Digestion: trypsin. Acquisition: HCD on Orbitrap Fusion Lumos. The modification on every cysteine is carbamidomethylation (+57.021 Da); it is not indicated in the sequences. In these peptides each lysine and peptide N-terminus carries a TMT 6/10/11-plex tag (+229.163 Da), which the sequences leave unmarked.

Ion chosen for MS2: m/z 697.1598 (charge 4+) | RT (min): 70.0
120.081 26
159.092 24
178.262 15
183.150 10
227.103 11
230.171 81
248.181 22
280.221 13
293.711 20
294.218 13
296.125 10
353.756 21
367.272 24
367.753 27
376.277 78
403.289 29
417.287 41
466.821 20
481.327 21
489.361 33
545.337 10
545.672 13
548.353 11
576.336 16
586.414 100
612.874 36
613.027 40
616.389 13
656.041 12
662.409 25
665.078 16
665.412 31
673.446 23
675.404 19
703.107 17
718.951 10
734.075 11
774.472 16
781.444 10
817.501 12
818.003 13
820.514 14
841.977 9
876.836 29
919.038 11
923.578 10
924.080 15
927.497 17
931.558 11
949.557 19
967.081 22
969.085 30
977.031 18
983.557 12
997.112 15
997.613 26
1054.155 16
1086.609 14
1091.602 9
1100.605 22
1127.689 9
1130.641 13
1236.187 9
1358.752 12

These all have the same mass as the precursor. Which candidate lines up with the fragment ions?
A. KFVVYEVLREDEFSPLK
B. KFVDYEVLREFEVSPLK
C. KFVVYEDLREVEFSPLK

It's A: KFVVYEVLREDEFSPLK. Matching the b and y ions to the spectrum gives 24 for A, 11 for B and 22 for C.

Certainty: 0.99
Peak labels: 120.081 [immonium F] | 230.171 [cleaved tag] | 293.711 [y3 2+] | 294.218 [b1 2+] | 367.753 [b2 2+] | 376.277 [y1] | 417.287 [b3 2+] | 466.821 [b4 2+] | 489.361 [y2] | 548.353 [b5 2+] | 586.414 [y3] | 612.874 [b6 2+] | 613.027 [b11 3+] | 656.041 [b12 3+] | 662.409 [b7 2+] | 673.446 [y4] | 718.951 [b8 2+] | 734.075 [b14 3+] | 781.444 [y11 2+] | 820.514 [y5] | 919.038 [b11 2+] | 927.497 [y13 2+] | 949.557 [y6] | 977.031 [y14 2+] | 983.557 [b12 2+] | 1091.602 [b14-H2O 2+] | 1100.605 [b14 2+]
Further peaks fit a co-eluting peptide: FAQVVLQDLDKK (3+), giving 576.336 [b3] | 675.404 [b4] | 774.472 [b5] | 1130.641 [b8] | 1358.752 [b10]